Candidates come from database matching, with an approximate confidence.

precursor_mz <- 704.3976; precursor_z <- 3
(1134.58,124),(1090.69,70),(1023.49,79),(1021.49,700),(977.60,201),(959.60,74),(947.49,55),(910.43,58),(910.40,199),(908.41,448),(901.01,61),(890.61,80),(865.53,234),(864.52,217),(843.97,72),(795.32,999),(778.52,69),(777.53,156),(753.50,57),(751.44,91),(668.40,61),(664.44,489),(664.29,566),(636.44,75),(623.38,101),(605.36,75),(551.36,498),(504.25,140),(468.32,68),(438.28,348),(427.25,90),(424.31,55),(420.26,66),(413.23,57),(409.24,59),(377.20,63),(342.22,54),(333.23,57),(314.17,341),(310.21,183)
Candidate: EALLPVLQLLILMC(cam)QSNR [99%]
PTMs: carbamidomethylation on C14 | Chemical formula: C93H163N25O26S2 | Monoisotopic mass: 2110.1643 Da | Precursor mass error: +3.2 ppm | Bond coverage: 10 of 17 | Residues the ladder does not order: E1-L3, P5-V6, L7-Q8, Q15-R18
Interpreted peaks: y4 = 504.25 | y5 = 664.29 | y6 = 795.32 | y7 = 908.41 | y8 = 1021.49 | y9 = 1134.58 | b3 = 314.17 | b4 = 427.25 | b6 = 623.38 | b8 = 864.52 | b9 = 977.60 | b10 = 1090.69 | b4-18 = 409.24 | b9-18 = 959.60 | LPV internal = 310.21 | LQLL internal = 468.32 | PVLQL internal = 551.36 | PVLQLL internal = 664.44 | b8 iso1 = 865.53

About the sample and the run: Origin (species): Adineta vaga. The sample: material: whole animal soluble protein extract. The protease used was trypsin. The instrument was timsTOF Pro.